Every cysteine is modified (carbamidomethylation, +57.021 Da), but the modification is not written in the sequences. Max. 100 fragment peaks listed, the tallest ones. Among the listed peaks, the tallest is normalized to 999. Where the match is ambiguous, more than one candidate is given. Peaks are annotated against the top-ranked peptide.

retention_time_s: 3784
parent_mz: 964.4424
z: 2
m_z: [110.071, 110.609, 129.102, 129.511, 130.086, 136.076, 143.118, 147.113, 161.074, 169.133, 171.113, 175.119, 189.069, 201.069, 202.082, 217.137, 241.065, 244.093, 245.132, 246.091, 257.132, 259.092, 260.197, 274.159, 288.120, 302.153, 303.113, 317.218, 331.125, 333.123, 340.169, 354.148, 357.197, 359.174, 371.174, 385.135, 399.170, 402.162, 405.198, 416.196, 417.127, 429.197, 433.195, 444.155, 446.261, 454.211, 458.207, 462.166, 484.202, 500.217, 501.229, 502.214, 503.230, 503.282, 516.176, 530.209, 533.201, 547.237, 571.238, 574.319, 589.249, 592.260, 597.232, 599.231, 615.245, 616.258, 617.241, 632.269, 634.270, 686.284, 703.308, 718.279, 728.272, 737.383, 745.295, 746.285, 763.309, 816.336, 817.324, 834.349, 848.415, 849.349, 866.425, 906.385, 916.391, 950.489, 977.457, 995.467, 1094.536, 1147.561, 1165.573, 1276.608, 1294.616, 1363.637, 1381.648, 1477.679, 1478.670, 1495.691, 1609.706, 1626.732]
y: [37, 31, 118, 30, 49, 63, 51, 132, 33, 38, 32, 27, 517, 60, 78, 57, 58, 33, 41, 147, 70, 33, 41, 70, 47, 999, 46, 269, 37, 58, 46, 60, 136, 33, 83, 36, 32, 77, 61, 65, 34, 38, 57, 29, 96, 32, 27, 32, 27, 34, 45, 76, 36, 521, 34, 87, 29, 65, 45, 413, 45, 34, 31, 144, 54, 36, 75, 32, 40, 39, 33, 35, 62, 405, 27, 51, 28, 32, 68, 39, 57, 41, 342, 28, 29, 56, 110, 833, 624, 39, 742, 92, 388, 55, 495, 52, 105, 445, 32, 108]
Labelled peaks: 147.113 (y1) | 260.197 (y2) | 317.218 (y3) | 446.261 (y4) | 503.282 (y5) | 574.319 (y6) | 737.383 (y7) | 866.425 (y8) | 995.467 (y9) | 1094.536 (y10) | 1165.573 (y11) | 1294.616 (y12) | 1381.648 (y13) | 1495.691 (y14) | 1626.732 (y15) | 189.069 (b2) | 302.153 (b3) | 433.195 (b4) | 547.237 (b5) | 634.270 (b6) | 763.309 (b7) | 834.349 (b8) | 129.102 (y1-H2O) | 130.086 (y1-NH3) | 848.415 (y8-H2O) | 977.457 (y9-H2O) | 1147.561 (y11-H2O) | 1276.608 (y12-H2O) | 1363.637 (y13-H2O) | 1477.679 (y14-H2O) | 1478.670 (y14-NH3) | 1609.706 (y15-NH3) | 530.209 (b5-NH3) | 616.258 (b6-H2O) | 617.241 (b6-NH3) | 745.295 (b7-H2O) | 746.285 (b7-NH3) | 816.336 (b8-H2O) | 817.324 (b8-NH3) | 916.391 (b9-NH3) | 161.074 (a2) | 274.159 (a3) | 405.198 (a4) | 143.118 (GL-CO internal) | 171.113 (GL internal) | 202.082 (NS internal) | 217.137 (LM-CO internal) | 244.093 (GEG internal) | 245.132 (LM internal) | 246.091 (MN internal) | 259.092 (EE internal) | 288.120 (SEA internal) | 331.125 (NSE internal) | 333.123 (MNS internal) | 359.174 (LMN internal) | 402.162 (NSEA internal) | 416.196 (GLMN internal) | 429.197 (EAVE internal) | 462.166 (MNSE internal) | 136.076 (imm(Y))
Hits:
1) MGLMNSEAVEEYAGEGLK, probability 99%
PTMs: none; Error: -0.0 ppm; Explained intensity: 84%; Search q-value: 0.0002; Precursor neutral mass: 1926.870 Da; Order taken from the database: M1-G2

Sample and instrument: Digestion was done with trypsin. Which instrument and fragmentation? Orbitrap Exploris 480 and HCD.